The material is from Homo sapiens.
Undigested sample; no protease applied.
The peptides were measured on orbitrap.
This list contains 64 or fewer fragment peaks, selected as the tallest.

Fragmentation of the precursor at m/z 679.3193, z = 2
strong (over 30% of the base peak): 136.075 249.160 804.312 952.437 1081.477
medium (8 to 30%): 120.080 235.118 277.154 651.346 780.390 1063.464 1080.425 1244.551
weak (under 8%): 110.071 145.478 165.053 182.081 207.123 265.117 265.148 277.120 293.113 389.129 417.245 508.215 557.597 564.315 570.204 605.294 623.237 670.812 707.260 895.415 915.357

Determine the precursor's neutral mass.
Mass (neutral) 1356.624 Da, computed as (m/z − 1.00728) × 2.

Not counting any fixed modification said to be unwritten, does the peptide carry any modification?
No, there is none to report.

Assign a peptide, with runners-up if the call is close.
{"IYEGDESFREL": "99%"}

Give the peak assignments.
y3 = 417.25; y4 = 564.32; y5 = 651.35; y6 = 780.39; y7 = 895.42; y8 = 952.44; y9 = 1081.48; y10 = 1244.55; b2 = 277.15; y9-H2O = 1063.46; a2 = 249.16; p-NH3²⁺ = 670.81; YE-CO internal = 265.12; YE internal = 293.11; GDES internal = 389.13; Imm-F = 120.08; Imm-Y = 136.08
Likely also present: YLFEPHSGEDY (2+), giving y1 = 182.08; y5 = 570.20; y6 = 707.26; y7 = 804.31; y9 = 1080.43